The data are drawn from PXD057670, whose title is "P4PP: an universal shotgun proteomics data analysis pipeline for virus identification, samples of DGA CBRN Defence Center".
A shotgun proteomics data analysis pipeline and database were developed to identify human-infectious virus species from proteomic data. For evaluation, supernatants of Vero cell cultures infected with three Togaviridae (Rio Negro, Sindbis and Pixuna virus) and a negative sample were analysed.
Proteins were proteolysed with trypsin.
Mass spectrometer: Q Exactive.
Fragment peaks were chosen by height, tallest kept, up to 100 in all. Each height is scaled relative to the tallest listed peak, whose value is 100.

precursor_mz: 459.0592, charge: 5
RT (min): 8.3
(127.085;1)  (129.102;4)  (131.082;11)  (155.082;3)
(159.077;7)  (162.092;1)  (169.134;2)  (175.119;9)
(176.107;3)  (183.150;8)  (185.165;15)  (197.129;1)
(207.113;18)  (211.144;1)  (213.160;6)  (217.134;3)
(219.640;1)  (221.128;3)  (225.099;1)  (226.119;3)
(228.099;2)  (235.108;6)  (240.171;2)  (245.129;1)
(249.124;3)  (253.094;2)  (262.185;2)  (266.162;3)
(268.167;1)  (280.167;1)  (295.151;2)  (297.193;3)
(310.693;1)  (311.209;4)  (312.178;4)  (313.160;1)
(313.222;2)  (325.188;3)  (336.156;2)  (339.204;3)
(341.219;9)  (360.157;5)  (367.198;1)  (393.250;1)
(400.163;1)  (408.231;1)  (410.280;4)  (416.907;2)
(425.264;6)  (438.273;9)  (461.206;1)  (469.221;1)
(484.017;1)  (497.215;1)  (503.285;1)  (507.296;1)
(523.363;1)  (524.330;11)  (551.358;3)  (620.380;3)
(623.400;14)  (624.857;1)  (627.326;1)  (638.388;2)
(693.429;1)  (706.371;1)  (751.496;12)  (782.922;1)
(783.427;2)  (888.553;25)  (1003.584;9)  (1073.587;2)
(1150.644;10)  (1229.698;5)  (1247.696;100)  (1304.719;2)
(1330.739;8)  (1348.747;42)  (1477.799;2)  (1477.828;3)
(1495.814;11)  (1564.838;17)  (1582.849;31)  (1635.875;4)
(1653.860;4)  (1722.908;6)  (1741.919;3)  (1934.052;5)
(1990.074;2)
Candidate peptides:
#1 VIAGPISASFTPFDHKVVIHR - confident, 99%
Elemental formula: C107H167N29O27; Calculated monoisotopic mass: 2290.2586 Da; Mass error: +0.4 ppm; Matched intensity: 88%; Neutral mass: 2290.260 Da; Order taken from the database: V1-I2, A3-G4
Ion assignments: int. GP-CO 127.085, int. SA-CO 131.082, int. GP 155.082, int. SA 159.077, y1 175.119, int. PI-CO 183.150, a2 185.165, int. SF-CO 207.113, int. PI 211.144, b2 213.160, int. PF-CO 217.134, int. FT-CO 221.128, int. DH-CO 225.099, int. AGP 226.119, int. SF 235.108, int. PF 245.129, int. FT 249.124, int. DH 253.094, int. HK 266.162, int. GPI 268.167, y2-NH3 295.151, y2 312.178, a4 313.222, int. SFT 336.156, int. IAGP 339.204, b4 341.219, int. PFD 360.157, int. FDH 400.163, y3-NH3 408.231, y3 425.264, b5 438.273, int. TPFD 461.206, int. PFDH 497.215, a6 523.363, y4 524.330, b6 551.358, b7-H2O 620.380, y5 623.400, b7 638.388, y6 751.496, y13-H2O++ 782.922, y13-NH3++ 783.427, y7 888.553, y8 1003.584, y9 1150.644, y10-H2O 1229.698, y10 1247.696, y11-H2O 1330.739, y11 1348.747, y12-H2O 1477.799, y12 1495.814, y13-H2O 1564.838, y13 1582.849, y14-H2O 1635.875, y15-H2O 1722.908, y17-NH3 1934.052, y18-H2O 1990.074